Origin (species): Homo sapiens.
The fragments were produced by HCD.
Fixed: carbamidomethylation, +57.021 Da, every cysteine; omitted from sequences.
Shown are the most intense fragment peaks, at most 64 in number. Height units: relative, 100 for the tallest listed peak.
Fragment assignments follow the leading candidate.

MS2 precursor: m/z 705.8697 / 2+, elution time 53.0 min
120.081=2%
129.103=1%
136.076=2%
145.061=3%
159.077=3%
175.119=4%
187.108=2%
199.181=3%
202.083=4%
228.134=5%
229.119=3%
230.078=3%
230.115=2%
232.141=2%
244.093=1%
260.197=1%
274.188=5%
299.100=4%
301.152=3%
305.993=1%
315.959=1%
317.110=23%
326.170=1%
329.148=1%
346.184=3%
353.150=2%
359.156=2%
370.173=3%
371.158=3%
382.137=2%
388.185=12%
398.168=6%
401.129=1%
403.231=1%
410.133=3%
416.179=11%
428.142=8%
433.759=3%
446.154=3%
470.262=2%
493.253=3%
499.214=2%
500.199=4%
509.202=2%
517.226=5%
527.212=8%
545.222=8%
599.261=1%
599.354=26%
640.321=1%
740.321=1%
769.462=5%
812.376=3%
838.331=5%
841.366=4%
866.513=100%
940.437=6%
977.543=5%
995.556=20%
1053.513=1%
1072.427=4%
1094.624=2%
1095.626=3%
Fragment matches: y1 = 175.119, y2 = 274.188, y3 = 403.231, y5 = 599.354, y7 = 769.462, y8 = 866.513, y8++ = 433.759, y9 = 995.556, y10 = 1094.624, b2 = 145.061, b3 = 202.083, b4 = 317.110, b5 = 416.179, b6 = 545.222, b9 = 812.376, y9-H2O = 977.543, b4-H2O = 299.100, b5-H2O = 398.168, b6-H2O = 527.212, a5 = 388.185, a6 = 517.226, int. VE = 229.119, int. GGD = 230.078, int. VEP = 326.170, int. GGDV = 329.148, y10 isotope = 1095.626
Top candidate: SGGDVEPGLPVEVR - 0.99
PTMs: none; Molecular formula: C60H99N17O22; Theoretical neutral mass: 1409.7151 Da; Precursor mass error: +6.9 ppm; Intensity explained: 74%; Protein: RNA-binding protein FXR2 (FXR2, P51116); Position in protein: 6-19; Taxon: Homo sapiens; Precursor neutral mass: 1409.725 Da; Residues whose order the peaks leave open: S1-G2, G8-L9, P10-V11